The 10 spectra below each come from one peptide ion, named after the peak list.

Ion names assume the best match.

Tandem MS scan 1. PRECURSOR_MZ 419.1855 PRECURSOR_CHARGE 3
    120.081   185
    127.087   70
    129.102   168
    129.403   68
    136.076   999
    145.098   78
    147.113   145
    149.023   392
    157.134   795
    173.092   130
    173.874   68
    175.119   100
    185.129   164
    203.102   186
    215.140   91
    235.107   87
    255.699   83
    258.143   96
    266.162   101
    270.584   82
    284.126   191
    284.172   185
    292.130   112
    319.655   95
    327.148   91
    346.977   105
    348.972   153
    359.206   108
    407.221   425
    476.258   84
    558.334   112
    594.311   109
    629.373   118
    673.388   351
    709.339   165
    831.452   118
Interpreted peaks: 120.081 is immonium F; 129.102 is y(1)-H2O; 136.076 is immonium Y; 145.098 is a(2); 147.113 is y(1); 173.092 is b(2); 266.162 is y(2)-H2O; 284.126 is b(3)-H2O; 284.172 is y(2); 594.311 is y(4); 709.339 is y(5)
Putative peptide: ATENMDFYHK (0.99)

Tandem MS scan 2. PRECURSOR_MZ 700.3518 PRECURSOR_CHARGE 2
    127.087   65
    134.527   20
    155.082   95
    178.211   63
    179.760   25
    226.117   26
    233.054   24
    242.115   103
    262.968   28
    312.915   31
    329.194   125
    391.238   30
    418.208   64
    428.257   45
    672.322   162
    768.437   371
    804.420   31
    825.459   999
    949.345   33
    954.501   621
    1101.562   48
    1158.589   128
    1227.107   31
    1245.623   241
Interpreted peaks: 127.087 is a(2); 155.082 is b(2); 242.115 is b(3); 329.194 is y(3); 428.257 is y(4); 768.437 is y(8); 825.459 is y(9); 954.501 is y(10); 1101.562 is y(11); 1158.589 is y(12); 1245.623 is y(13)
Putative peptide: GPSGFEGPSGVVGPR (0.99)

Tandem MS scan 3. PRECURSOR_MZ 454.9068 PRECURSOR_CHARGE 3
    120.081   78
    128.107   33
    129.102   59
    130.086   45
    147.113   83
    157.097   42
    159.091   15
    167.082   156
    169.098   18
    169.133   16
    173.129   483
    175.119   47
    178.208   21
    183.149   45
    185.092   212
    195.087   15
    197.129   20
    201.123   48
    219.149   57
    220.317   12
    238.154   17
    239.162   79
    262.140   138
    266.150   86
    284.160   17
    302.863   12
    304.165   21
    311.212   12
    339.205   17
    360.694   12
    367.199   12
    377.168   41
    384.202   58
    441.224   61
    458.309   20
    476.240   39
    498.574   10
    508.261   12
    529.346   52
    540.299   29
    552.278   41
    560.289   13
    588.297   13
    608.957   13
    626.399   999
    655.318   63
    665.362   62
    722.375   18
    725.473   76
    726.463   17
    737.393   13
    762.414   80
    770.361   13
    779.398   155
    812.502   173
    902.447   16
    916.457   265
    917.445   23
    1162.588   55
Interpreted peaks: 120.081 is immonium F; 129.102 is y(1)-H2O; 130.086 is y(1)-NH3; 147.113 is y(1); 173.129 is a(2); 201.123 is b(2); 262.140 is y(2); 304.165 is GFV internal; 377.168 is y(3); 384.202 is FVH internal; 441.224 is FVHG internal; 476.240 is y(4); 508.261 is y(9)++; 722.375 is y(6); 779.398 is y(7); 916.457 is y(8); 1162.588 is y(10)
Putative peptide: SIFVHGFVVDDK (0.99)

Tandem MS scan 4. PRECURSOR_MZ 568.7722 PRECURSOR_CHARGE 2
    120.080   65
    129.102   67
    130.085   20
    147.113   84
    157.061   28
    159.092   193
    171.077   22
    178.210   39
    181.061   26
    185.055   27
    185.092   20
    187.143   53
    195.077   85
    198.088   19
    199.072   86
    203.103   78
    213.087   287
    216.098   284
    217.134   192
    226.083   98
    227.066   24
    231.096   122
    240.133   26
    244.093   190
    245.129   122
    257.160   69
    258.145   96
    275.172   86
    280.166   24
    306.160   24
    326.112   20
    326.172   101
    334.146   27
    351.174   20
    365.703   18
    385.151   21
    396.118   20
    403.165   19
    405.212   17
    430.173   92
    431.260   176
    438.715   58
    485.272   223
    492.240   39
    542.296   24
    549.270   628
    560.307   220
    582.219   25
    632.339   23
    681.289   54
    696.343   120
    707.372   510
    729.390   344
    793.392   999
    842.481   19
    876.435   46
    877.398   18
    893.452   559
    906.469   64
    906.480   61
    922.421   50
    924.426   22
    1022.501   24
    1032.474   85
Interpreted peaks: 120.080 is immonium F; 129.102 is y(1)-H2O; 130.085 is y(1)-NH3; 147.113 is y(1); 159.092 is immonium W; 216.098 is a(2); 226.083 is b(2)-H2O; 227.066 is b(2)-NH3; 244.093 is b(2); 257.160 is y(2)-H2O; 258.145 is y(2)-NH3; 275.172 is y(2); 430.173 is b(3); 431.260 is y(4); 438.715 is y(7)-NH3++; 542.296 is y(5)-H2O; 560.307 is y(5); 707.372 is y(6); 893.452 is y(7); 1022.501 is y(8)
Putative peptide: NEWFEGVQK (0.99)

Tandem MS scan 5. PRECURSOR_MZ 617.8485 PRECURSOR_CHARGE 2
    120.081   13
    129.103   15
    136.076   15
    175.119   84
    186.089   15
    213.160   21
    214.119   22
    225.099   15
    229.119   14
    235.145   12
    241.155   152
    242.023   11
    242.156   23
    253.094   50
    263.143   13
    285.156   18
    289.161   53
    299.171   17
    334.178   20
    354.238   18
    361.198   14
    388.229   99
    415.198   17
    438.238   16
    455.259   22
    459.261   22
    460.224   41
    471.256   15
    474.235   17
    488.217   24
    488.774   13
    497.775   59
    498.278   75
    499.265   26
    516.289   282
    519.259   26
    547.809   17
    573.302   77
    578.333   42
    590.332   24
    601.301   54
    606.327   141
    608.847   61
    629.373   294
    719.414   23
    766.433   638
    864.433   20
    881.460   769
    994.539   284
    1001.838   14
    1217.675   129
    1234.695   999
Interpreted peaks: 136.076 is immonium Y; 175.119 is y(1); 289.161 is y(2); 388.229 is b(3)-NH3; 455.259 is LNLN internal; 471.256 is y(8)-NH3++; 498.278 is y(4)-H2O; 499.265 is y(4)-NH3; 516.289 is y(4); 578.333 is a(5); 606.327 is b(5); 608.847 is precursor-H2O++; 629.373 is y(5); 719.414 is b(6); 1234.695 is precursor
Putative peptide: LYKNSLNLNR (0.90)

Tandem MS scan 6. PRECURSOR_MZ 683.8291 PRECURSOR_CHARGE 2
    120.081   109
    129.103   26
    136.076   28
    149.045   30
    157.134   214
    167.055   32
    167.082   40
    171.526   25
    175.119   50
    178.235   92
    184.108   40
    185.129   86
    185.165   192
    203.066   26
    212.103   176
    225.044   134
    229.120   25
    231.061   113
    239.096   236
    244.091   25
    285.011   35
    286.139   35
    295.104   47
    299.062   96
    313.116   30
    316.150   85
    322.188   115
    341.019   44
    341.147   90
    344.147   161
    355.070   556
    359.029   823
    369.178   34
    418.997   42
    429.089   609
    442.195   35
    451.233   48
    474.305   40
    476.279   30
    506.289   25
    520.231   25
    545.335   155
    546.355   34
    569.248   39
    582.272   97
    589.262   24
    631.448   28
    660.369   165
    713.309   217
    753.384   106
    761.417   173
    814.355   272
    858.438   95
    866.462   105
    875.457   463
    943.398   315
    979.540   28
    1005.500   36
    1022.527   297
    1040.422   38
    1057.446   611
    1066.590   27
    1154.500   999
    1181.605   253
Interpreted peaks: 120.081 is immonium F; 175.119 is y(1); 185.165 is a(2); 322.188 is y(2); 341.147 is PNE internal; 442.195 is PNET internal; 451.233 is y(3); 582.272 is y(4); 713.309 is y(5); 814.355 is y(6); 943.398 is y(7); 1040.422 is y(8)-NH3; 1057.446 is y(8); 1154.500 is y(9)
Putative peptide: LVPNETMMEFR (0.99)

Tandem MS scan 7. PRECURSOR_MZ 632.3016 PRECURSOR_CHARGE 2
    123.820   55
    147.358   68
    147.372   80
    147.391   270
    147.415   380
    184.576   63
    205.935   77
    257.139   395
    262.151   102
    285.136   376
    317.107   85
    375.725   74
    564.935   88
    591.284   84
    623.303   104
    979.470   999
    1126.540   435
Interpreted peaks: 257.139 is a(2); 262.151 is y(2); 285.136 is b(2); 623.303 is precursor-H2O++; 979.470 is y(9); 1126.540 is y(10)
Putative peptide: HFSSELTAESR (0.90)

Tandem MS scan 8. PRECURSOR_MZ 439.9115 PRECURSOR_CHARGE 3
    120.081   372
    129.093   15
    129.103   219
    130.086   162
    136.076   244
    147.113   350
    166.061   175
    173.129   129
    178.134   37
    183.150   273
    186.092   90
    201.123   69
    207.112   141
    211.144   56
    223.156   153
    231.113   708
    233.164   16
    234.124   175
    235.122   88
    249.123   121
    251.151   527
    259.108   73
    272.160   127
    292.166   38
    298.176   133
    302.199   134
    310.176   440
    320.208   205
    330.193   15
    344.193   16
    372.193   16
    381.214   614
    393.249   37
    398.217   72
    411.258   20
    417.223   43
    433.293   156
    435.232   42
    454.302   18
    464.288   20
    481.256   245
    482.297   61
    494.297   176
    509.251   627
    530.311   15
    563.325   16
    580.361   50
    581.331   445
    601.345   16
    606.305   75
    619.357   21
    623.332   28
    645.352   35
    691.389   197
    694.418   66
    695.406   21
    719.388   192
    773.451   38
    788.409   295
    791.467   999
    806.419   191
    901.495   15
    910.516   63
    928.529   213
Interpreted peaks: 120.081 is immonium F; 129.103 is y(1)-H2O; 130.086 is y(1)-NH3; 136.076 is immonium Y; 147.113 is y(1); 173.129 is IS-CO internal; 183.150 is PI-CO internal; 201.123 is IS internal; 211.144 is PI internal; 223.156 is LH-CO internal; 249.123 is a(2); 251.151 is LH internal; 259.108 is b(2)-H2O; 272.160 is SIA internal; 292.166 is y(2)-H2O; 298.176 is PIS internal; 310.176 is y(2); 372.193 is b(3)-H2O; 381.214 is y(3); 398.217 is FLH internal; 411.258 is PISI internal; 435.232 is HPIS internal; 482.297 is PISIA internal; 494.297 is y(4); 509.251 is b(4)-H2O; 563.325 is y(5)-H2O; 581.331 is y(5); 606.305 is b(5)-H2O; 694.418 is y(6); 719.388 is b(6)-H2O; 773.451 is y(7)-H2O; 791.467 is y(7); 806.419 is b(7)-H2O; 910.516 is y(8)-H2O; 928.529 is y(8)
Putative peptide: EFLHPISIAYK (0.99)

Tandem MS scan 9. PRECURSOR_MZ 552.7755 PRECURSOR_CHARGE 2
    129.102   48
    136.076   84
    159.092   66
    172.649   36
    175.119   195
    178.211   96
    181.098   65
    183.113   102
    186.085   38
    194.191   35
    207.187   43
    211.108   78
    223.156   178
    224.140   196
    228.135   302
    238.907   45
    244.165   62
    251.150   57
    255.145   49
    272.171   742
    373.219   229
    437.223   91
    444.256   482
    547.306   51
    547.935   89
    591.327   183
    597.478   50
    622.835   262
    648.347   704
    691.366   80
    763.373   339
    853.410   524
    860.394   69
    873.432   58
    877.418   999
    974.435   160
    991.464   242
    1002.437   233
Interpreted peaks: 175.119 is y(1); 211.108 is b(2)-NH3; 228.135 is b(2); 255.145 is y(2)-NH3; 272.171 is y(2); 373.219 is y(3); 444.256 is y(4); 591.327 is y(5); 648.347 is y(6); 763.373 is y(7); 860.394 is y(8)-NH3; 877.418 is y(8); 974.435 is y(9)-NH3; 991.464 is y(9)
Putative peptide: LNNDGFATPR (0.99)

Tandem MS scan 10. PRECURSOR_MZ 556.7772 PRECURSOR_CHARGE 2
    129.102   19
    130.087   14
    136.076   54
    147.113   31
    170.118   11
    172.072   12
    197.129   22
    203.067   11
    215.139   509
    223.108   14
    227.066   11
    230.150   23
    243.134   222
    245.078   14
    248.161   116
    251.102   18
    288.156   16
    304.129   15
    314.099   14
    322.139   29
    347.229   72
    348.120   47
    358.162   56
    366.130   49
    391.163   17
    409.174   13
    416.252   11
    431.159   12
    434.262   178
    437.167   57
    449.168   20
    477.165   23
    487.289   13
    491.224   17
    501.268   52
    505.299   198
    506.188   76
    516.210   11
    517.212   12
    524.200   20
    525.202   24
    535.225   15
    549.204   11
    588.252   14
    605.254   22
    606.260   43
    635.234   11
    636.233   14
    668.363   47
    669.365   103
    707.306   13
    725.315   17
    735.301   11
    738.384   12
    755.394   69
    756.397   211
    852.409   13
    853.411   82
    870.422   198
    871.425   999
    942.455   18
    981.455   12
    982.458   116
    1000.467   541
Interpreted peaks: 129.102 is y(1)-H2O; 130.087 is y(1)-NH3; 136.076 is immonium Y; 147.113 is y(1); 203.067 is DS internal; 215.139 is a(2); 223.108 is SY-CO internal; 227.066 is ED-H2O internal; 230.150 is y(2)-H2O; 243.134 is b(2); 245.078 is ED internal; 248.161 is y(2); 251.102 is SY internal; 288.156 is SVT internal; 304.129 is SYA-H2O internal; 322.139 is SYA internal; 347.229 is y(3); 348.120 is DSY-H2O internal; 358.162 is b(3); 366.130 is DSY internal; 409.174 is SYAS internal; 416.252 is y(4)-H2O; 434.262 is y(4); 437.167 is DSYA internal; 487.289 is y(5)-H2O; 505.299 is y(5); 668.363 is y(6); 755.394 is y(7); 852.409 is y(8)-H2O; 870.422 is y(8); 981.455 is y(9)-H2O
Putative peptide: LEDSYASVTK (0.99)

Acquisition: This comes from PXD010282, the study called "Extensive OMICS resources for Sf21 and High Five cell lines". Organisms in this study: Spodoptera frugiperda and Trichoplusia ni. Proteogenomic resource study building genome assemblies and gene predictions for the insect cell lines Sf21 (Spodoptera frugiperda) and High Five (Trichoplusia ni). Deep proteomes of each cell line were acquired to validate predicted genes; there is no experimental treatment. Proteolysis: trypsin. Peaks come from MaxQuant's processed lists, in which most multiply charged fragments are given as 1+.